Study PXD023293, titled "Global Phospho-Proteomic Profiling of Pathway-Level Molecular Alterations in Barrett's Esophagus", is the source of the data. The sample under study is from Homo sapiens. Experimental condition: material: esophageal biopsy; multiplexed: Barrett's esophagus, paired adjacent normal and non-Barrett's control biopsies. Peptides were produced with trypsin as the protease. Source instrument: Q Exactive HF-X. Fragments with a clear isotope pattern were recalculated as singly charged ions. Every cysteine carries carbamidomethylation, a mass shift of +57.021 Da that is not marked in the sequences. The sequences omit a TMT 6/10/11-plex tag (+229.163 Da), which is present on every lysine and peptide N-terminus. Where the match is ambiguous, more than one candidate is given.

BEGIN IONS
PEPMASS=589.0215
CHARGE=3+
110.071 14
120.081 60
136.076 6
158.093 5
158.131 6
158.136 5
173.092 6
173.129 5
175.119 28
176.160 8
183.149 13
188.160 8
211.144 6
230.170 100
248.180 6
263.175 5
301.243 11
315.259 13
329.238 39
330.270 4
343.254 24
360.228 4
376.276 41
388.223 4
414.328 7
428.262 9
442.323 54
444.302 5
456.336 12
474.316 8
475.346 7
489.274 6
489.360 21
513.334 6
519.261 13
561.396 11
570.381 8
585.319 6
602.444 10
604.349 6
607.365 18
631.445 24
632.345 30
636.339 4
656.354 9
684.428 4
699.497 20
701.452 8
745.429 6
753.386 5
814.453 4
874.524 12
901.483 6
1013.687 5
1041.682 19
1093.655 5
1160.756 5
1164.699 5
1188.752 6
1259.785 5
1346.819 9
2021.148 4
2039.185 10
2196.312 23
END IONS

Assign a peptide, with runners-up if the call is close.
DSSLISSFPLLK
Reliability: firm

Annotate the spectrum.
- 230.170: whole tag
- 120.081: imm F
- 376.276: y1
- 632.345: b4
- 489.360: y2
- 699.497: y4
- 519.261: b3
- 602.444: y3
- 901.483: b7-H2O
- 745.429: b5
- 604.349: a4
- 814.453: b6-H2O

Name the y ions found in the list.
y1, y2, y3 and y4.